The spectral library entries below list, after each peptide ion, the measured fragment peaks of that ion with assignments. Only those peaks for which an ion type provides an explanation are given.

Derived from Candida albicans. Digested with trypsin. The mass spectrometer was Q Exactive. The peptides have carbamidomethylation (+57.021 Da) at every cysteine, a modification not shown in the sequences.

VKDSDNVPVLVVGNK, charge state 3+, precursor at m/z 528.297
129.1025 | 397 (y1-H2O)
147.1129 | 146 (y1)
318.1767 | 146 (y3)
417.2472 | 214 (y4)
516.3129 | 136 (y5)
629.4038 | 287 (y6)
659.2992 | 234 (b6)
742.4213 | 999 (y14++)
758.3643 | 135 (b7)
825.5215 | 454 (y8)
Confidence: very strong, 99%

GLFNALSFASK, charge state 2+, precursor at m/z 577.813
84.0816 | 217 (Imm-K-NH3)
86.0972 | 999 (Imm-L/I)
120.0812 | 846 (Imm-F)
129.1026 | 353 (y1-H2O)
130.0866 | 87 (y1-NH3)
143.1181 | 246 (a2)
147.1132 | 70 (y1)
159.0768 | 46 (internal AS)
171.1134 | 64 (b2)
173.1286 | 79 (internal LS-CO)
201.1237 | 72 (internal LS)
234.1445 | 64 (y2)
262.1198 | 50 (internal FN)
305.1827 | 54 (y3)
539.2829 | 153 (y5)
652.3657 | 94 (y6)
723.4090 | 80 (y7)
837.4514 | 85 (y8)
Confidence: very strong, 99%